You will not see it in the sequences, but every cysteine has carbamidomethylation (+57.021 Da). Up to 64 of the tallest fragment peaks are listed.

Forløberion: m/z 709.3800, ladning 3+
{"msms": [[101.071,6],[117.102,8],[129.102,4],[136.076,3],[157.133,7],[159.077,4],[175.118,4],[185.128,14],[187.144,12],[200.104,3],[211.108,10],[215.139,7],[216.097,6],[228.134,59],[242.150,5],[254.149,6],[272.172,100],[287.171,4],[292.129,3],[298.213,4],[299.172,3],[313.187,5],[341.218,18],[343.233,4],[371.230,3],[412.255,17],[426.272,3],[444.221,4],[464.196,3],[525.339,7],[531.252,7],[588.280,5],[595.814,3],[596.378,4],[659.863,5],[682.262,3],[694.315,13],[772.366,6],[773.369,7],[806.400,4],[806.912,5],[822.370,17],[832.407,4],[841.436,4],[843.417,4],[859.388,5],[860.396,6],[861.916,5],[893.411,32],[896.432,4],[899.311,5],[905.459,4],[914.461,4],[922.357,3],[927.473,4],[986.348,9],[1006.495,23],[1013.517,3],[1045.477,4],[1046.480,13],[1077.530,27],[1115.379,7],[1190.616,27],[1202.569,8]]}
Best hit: [+42.0106]-DIGPKRVQIALAQYSGDPR
Assignment confidence: 99%
Molecular formula: C93H152N28O29; Monoisotopic mass: 2125.1280 Da; Backbone bonds with an ion: 10 of 18; Protein: Collagen alpha-1(XII) chain (COL12A1, Q99715); Species: Homo sapiens; Order not shown by the fragments: D1-Q8, G16-D17
Explained peaks: 101.07 (imm. Q) | 136.08 (imm. Y) | 157.13 (internal-IA-28) | 175.12 (y1) | 185.13 (internal-IA) | 200.10 (internal-AQ) | 228.13 (internal-VQ) | 242.15 (internal-QI) | 272.17 (y2) | 292.13 (internal-QY) | 298.21 (internal-IAL) | 313.19 (internal-QIA) | 341.22 (internal-VQI) | 412.26 (internal-VQIA) | 426.27 (internal-QIAL) | 444.22 (y4) | 531.25 (y5) | 595.81 (y11^2) | 694.32 (y6) | 822.37 (y7) | 893.41 (y8) | 1006.50 (y9) | 1077.53 (y10) | 1190.62 (y11)

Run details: The sample is from Homo sapiens. Fragmented using HCD.